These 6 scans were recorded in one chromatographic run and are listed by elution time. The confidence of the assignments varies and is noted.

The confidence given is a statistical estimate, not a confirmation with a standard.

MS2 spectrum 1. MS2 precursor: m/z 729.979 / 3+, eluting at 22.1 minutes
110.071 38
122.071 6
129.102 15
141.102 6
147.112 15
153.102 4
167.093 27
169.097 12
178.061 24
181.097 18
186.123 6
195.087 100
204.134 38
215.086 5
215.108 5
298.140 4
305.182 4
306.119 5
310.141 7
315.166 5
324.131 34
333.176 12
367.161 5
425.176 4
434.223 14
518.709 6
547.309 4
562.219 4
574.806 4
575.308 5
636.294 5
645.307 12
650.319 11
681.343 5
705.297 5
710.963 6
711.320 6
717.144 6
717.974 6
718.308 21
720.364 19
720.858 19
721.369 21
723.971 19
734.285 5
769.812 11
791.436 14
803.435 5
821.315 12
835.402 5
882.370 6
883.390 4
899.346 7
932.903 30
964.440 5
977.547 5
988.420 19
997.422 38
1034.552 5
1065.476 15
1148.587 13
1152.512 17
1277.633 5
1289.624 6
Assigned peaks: {"y1": 147.11, "y2": 204.13, "y3": 333.18, "y3++": 167.09, "y4": 434.22, "y5": 547.31, "y6": 650.32, "y7": 721.37, "y8": 835.40, "y9": 964.44, "y10": 1065.48, "y11": 1152.51, "y17++": 882.37, "y18++": 932.90, "y19++": 997.42, "b2": 195.09, "b3": 324.13, "b4": 425.18, "b9": 899.35, "b10++": 518.71, "b11++": 562.22, "b14++": 734.29, "b15++": 769.81, "b16++": 821.32, "y1-H2O": 129.10, "y2-H2O": 186.12, "y3-H2O": 315.17, "y12-H2O++": 636.29, "y19-H2O++": 988.42, "b3-H2O": 306.12, "p-H2O+++": 723.97, "imm H": 110.07}
Call: GHETSGNTDHSTENACLTEGK [0.99]

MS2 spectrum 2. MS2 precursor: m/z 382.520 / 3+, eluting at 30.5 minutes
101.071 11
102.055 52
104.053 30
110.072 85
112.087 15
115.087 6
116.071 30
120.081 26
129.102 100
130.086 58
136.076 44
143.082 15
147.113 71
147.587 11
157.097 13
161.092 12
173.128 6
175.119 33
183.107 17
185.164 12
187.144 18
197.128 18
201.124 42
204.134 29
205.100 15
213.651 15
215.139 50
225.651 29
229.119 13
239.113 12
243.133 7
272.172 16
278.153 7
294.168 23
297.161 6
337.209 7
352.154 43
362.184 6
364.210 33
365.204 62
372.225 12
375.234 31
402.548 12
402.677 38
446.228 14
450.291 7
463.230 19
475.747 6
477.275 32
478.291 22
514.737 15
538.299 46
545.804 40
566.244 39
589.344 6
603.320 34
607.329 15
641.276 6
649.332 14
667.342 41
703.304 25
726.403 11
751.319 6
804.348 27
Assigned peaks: {"y1": 147.11, "y2": 278.15, "y4": 463.23, "y5": 566.24, "y6": 703.30, "y6++": 352.15, "y7": 804.35, "y7++": 402.68, "b2": 229.12, "y1-H2O": 129.10, "y1-NH3": 130.09, "y9-H2O++": 514.74, "a2": 201.12, "imm Q": 101.07, "imm E": 102.06, "imm M": 104.05, "imm H": 110.07}
Call: VEITHCGQMK [0.99]
Probably co-isolated: RHALEYSLR [z=3] - y1 175.12, b2 294.17, b3 365.20, y3 375.23, b4 478.29, y4 538.30, b5 607.33, y5 667.34

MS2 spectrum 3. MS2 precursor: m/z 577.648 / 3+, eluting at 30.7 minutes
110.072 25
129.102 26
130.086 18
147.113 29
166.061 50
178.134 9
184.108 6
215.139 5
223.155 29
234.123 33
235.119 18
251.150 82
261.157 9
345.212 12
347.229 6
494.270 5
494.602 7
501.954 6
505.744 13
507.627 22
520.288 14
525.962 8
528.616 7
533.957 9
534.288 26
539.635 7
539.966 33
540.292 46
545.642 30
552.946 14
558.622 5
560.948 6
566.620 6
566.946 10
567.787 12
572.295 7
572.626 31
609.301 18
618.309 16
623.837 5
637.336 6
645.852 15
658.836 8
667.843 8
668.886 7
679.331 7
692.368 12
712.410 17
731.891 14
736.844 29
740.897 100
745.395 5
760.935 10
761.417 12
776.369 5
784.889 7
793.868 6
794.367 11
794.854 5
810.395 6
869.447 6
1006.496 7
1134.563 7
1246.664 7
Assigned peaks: {"y1": 147.11, "y3": 347.23, "y10": 1246.66, "y10++": 623.84, "y11++": 692.37, "y12++": 740.90, "y12+++": 494.27, "b2": 251.15, "y1-H2O": 129.10, "y1-NH3": 130.09, "y12-H2O++": 731.89, "a2": 223.16, "imm H": 110.07, "y12+++ isotope": 494.60}
Call: LHPHFSRIMHQTVK [0.90]

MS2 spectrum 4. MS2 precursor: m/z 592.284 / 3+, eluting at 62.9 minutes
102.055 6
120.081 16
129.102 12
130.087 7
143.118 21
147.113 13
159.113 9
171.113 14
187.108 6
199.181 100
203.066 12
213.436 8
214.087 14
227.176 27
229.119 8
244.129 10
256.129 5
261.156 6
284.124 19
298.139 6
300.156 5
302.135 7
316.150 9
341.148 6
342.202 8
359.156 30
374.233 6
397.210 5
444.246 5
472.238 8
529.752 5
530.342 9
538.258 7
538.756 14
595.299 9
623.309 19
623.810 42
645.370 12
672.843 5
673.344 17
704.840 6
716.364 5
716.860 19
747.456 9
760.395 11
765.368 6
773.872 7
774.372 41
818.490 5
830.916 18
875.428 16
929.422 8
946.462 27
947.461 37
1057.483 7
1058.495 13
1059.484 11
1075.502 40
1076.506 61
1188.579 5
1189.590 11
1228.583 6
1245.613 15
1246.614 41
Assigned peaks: {"y1": 147.11, "y6": 747.46, "y6++": 374.23, "y7": 818.49, "y1-H2O": 129.10, "y1-NH3": 130.09, "imm E": 102.06, "imm F": 120.08}
Call: FM[+15.9949]TEDTTDAPFRLSK [0.60]; something unlisted [0.40]

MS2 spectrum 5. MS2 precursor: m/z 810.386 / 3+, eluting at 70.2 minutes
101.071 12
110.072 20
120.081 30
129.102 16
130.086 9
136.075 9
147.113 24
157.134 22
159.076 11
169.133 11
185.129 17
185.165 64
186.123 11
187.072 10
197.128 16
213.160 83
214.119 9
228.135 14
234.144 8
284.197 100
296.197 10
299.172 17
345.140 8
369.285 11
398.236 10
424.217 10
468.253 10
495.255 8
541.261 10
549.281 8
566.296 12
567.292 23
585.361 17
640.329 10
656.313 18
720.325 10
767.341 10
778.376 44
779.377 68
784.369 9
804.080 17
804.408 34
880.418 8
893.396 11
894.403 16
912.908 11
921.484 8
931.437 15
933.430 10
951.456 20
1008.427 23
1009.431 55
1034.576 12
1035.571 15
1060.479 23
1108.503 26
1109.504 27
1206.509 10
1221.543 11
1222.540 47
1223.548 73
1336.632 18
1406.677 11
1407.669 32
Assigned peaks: {"y1": 147.11, "y7": 656.31, "y8": 784.37, "y9": 931.44, "y10": 1060.48, "b5": 567.29, "b8": 880.42, "b9": 951.46, "y1-H2O": 129.10, "y1-NH3": 130.09, "y8-NH3": 767.34, "b5-H2O": 549.28, "b9-H2O": 933.43, "imm Q": 101.07, "imm H": 110.07, "imm F": 120.08}
Call: HTQLSPTDAFGTIEFQGGGHSNK [0.90]
Probably co-isolated: VIAINVDDPDAANYK [z=2] - b2 213.16, b3 284.20, y3 424.22, y4 495.26, y5 566.30, y7 778.38, y8 893.40, y9 1008.43, y11 1221.54

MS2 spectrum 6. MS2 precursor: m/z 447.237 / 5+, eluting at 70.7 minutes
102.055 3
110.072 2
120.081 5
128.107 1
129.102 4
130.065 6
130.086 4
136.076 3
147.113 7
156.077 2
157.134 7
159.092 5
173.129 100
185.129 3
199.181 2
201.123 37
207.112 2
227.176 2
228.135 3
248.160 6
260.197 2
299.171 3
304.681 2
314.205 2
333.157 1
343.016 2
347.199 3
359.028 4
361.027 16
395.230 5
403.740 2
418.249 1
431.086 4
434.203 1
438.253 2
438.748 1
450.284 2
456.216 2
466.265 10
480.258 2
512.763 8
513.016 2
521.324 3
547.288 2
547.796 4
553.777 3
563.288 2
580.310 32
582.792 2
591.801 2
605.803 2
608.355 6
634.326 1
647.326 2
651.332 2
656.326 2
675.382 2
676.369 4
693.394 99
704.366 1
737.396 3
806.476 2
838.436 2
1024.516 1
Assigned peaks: {"y1": 147.11, "y3": 450.28, "y4": 521.32, "y5": 608.36, "y5++": 304.68, "y6": 737.40, "y7": 838.44, "y8": 1024.52, "y8++": 512.76, "b2": 185.13, "y1-H2O": 129.10, "y1-NH3": 130.09, "a2": 157.13, "imm E": 102.06, "imm H": 110.07, "imm F": 120.08, "imm W": 159.09}
Call: LAPGGHVGRFCIWTESAFRK [0.90]

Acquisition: organism=Mus musculus. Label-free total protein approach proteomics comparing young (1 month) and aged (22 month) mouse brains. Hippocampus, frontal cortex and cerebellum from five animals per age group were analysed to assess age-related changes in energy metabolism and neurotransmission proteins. The sample: strain: C57BL/10J; extract: SDS lysate, MED FASP LysC and trypsin digest. Proteins were proteolysed with trypsin. MS instrument: Q Exactive HF | fragmentation: HCD.